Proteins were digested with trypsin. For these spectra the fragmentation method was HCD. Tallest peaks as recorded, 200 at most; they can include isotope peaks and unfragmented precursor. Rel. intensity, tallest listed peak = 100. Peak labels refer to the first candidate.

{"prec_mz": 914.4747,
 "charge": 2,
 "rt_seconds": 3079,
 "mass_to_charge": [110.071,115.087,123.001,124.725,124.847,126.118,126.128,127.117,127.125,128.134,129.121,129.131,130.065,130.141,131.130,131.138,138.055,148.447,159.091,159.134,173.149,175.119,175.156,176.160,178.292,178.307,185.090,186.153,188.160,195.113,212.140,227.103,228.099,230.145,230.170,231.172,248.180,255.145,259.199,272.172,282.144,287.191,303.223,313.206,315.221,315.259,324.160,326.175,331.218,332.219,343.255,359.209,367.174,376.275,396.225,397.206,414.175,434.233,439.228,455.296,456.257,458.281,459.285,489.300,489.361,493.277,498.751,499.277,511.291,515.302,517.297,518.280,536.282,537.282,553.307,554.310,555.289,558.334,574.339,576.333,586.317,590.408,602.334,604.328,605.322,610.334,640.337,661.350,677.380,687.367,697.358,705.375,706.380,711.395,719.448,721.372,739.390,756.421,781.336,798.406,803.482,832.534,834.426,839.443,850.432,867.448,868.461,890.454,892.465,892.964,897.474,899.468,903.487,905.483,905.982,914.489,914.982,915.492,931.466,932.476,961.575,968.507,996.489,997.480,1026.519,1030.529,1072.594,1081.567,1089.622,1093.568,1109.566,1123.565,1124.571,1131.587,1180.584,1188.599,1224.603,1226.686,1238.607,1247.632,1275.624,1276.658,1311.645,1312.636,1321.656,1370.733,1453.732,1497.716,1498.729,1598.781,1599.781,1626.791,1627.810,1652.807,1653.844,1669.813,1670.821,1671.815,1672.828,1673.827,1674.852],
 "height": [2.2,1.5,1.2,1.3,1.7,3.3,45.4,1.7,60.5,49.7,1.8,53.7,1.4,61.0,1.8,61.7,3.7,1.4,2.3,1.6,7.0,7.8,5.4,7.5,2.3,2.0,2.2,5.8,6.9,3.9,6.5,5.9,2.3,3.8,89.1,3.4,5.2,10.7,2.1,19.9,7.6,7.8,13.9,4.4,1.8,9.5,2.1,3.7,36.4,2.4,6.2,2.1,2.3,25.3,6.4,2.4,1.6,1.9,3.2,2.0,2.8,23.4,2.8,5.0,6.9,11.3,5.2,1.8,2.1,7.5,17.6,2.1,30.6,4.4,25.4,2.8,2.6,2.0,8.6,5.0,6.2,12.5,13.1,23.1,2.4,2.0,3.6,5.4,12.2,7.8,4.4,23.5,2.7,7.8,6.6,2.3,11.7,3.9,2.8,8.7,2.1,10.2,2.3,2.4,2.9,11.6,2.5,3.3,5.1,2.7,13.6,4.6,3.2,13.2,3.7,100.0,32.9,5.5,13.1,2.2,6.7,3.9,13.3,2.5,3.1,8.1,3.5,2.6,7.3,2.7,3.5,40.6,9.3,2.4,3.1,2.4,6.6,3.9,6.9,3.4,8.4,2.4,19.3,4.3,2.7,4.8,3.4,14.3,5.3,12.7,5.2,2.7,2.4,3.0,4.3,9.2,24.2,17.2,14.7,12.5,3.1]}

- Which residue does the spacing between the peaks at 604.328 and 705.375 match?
  The observed gap, 101.047, agrees with the residue mass of threonine (T), 101.048.

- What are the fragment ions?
  175.119: y1+ +R, 272.172: y2+ +P, 456.257: y4+ +PS, 553.307: y5+ +P, 640.337: y6+ +S, 697.358: y7+ +G, 798.406: y8+ +T, 897.474: y9+ +V, 1026.519: y10+ +E, 1123.565: y11+ +P, 1224.603: y12+ +T, 1311.645: y13+ +S, 1497.716: y14+ +W, 331.218: b1+ +[+229.1629]-T, 517.297: b2+ +W, 604.328: b3+ +S, 705.375: b4+ +T, 931.466: b6+ +PE, 1030.529: b7+ +V, 1131.587: b8+ +T, 1188.599: b9+ +G, 1275.624: b10+ +S, 1653.844: b14+, 255.145: y2-NH3+, 439.228: y4-NH3+, 536.282: y5-NH3+, 499.277: b2-H2O+, 586.317: b3-H2O+, 687.367: b4-H2O+, 303.223: a1+, 489.300: a2+, 576.333: a3+, 677.380: a4+, 1247.632: a10+, 905.483: p-H2O++, 185.090: internal SP, 195.113: internal PP, 227.103: internal PE, 282.144: internal SPP, 159.091: imm W, 230.170: whole tag, 126.118: reporter ion, 126.128: reporter ion, 127.125: reporter ion, 128.134: reporter ion, 129.131: reporter ion, 130.141: reporter ion, 131.130: reporter ion, 131.138: reporter ion, 231.172: whole tag isotope, 332.219: b1+ isotope, 537.282: y5-NH3+ isotope, 554.310: y5+ isotope, 706.380: b4+ isotope, 905.982: p-H2O++ isotope, 932.476: b6+ isotope, 1124.571: y11+ isotope, 1498.729: y14+ isotope

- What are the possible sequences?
  1. [+229.1629]-TWSTPEVTGSPPSPR (confidence 99%)

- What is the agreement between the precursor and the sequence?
  Theoretical m/z 914.4756; mass error -0.9 ppm.

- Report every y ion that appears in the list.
  y1, y2, y4, y5, y6, y7, y8, y9, y10, y11, y12, y13 and y14.

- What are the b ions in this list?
  b1, b2, b3, b4, b6, b7, b8, b9, b10 and b14.